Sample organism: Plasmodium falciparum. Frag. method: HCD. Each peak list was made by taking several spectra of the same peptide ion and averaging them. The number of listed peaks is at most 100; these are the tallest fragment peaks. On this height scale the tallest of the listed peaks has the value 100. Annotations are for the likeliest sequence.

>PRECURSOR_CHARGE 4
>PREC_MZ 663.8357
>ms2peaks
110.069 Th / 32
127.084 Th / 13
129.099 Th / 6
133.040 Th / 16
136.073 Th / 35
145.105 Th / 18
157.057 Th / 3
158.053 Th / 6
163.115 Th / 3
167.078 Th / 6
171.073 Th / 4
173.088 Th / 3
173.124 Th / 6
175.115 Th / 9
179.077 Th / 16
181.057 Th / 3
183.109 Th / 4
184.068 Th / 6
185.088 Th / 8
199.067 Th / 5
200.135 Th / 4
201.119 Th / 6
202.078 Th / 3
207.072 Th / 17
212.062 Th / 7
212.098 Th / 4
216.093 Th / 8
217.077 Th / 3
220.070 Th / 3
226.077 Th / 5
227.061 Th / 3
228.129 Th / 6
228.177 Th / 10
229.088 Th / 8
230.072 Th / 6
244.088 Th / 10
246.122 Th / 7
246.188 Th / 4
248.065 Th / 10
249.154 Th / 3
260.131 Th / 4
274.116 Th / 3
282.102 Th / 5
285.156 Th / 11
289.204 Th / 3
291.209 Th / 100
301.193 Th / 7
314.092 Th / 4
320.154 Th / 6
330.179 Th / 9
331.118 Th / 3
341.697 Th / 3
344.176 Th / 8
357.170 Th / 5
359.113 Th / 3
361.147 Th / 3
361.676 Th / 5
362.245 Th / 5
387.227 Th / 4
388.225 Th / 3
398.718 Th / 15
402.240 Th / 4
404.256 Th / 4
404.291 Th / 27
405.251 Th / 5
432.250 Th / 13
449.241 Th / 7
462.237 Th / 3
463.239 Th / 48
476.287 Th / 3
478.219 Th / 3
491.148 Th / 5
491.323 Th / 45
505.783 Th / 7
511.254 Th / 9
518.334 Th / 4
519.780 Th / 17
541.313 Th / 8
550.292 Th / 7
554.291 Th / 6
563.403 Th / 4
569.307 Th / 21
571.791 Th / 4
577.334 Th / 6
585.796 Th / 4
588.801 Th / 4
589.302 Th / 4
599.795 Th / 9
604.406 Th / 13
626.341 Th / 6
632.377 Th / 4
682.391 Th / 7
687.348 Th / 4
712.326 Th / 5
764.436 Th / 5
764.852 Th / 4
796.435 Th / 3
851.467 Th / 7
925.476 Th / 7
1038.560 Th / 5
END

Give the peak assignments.
| m/z | ion |
|---|---|
| 110.069 | imm. H |
| 133.040 | imm. C(cam) |
| 145.105 | intact tag |
| 173.088 | int TA |
| 173.124 | int IS-CO |
| 183.109 | int IS-H2O |
| 199.067 | int DT-H2O |
| 200.135 | int IN-CO |
| 201.119 | int IS |
| 216.093 | int SQ |
| 217.077 | int DT |
| 220.070 | int C[+57.0215]S-CO |
| 226.077 | int NE-H2O |
| 228.129 | int IN |
| 244.088 | int NE |
| 246.122 | int IC[+57.0215]-CO |
| 248.065 | int C[+57.0215]S |
| 274.116 | int IC[+57.0215] |
| 285.156 | b4++ |
| 291.209 | y1 |
| 331.118 | int SQD |
| 341.697 | b5++ |
| 357.170 | int INE |
| 361.147 | int IC[+57.0215]S |
| 398.718 | b6++ |
| 404.256 | a3 |
| 404.291 | y2 |
| 432.250 | b3 |
| 463.239 | b7++ |
| 491.148 | int C[+57.0215]SQD |
| 491.323 | y3 |
| 519.780 | b8++ |
| 541.313 | a4 |
| 554.291 | y9-NH3++ |
| 569.307 | b4 |
| 599.795 | b9++ |
| 604.406 | y4 |
| 682.391 | b5 |
| 764.436 | y5 |
| 764.852 | b12++ |
| 796.435 | b6 |
| 851.467 | y6 |
| 925.476 | b7 |
| 1038.560 | b8 |

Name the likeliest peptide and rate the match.
* [+144.1021]-TSVHINEIC[+57.0215]SQDTTASC[+57.0215]ISIK[+144.1021] (firm, 99%)

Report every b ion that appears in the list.
b3, b4, b5, b6, b7, b8, b9 and b12.